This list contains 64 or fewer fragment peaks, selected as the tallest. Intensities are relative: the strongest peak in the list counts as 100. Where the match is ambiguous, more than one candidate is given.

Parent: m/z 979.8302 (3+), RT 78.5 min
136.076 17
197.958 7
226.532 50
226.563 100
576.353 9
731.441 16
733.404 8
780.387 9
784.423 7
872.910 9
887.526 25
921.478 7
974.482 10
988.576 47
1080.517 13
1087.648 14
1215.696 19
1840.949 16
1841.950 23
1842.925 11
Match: QGGTEAVAFHVPDYSYGAVTGVVESIRK [0.90]
Formula: C131H201N35O42 | Theoretical neutral mass: 2936.4668 Da | Error: +0.7 ppm | Share of listed intensity explained: 47% | Protein: NAD-binding protein (FOMPIDRAFT_1032157, S8F5J6) | Protein positions: 51-78 | Measured neutral mass: 2936.469 Da
Annotated peaks: y9 (988.576), y8 (887.526), y17 isotope (1841.950), y12 (1215.696), Y immonium (136.076), y17 (1840.949), y6 (731.441), y10 (1087.648), b11-NH3 (1080.517), y14^2+ (733.404)

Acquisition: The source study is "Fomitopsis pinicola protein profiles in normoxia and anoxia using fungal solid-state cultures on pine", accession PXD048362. The sample was obtained from Fomitopsis pinicola. enzyme=trypsin. The instrument used was Orbitrap Exploris 480.